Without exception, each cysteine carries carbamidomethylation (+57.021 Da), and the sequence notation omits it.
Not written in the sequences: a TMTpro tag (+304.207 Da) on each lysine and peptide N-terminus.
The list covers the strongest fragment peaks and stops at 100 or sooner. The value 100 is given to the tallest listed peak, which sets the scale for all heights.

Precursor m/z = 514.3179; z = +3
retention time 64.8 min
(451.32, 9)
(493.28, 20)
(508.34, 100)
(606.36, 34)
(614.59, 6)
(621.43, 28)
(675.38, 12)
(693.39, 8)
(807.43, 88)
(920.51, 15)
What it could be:
1. GMISNLLGK [confident, 99%]
Modifications: only the fixed ones; Intensity explained: 98%; Backbone bonds with an ion: 7 of 8; From protein: Plasminogen activator inhibitor 1 (SERPINE1, P05121); Organism: Homo sapiens; Order not shown by the fragments: G1-M2
What each peak is: y(2) at 508.34; b(5) at 807.43; b(3) at 606.36; y(3) at 621.43; b(2) at 493.28; b(6) at 920.51; b(4)-H2O at 675.38; y(1) at 451.32; b(4) at 693.39

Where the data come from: The biological source of the sample is Homo sapiens. Proteolytic enzyme: trypsin. The mass spectrometer was Q Exactive.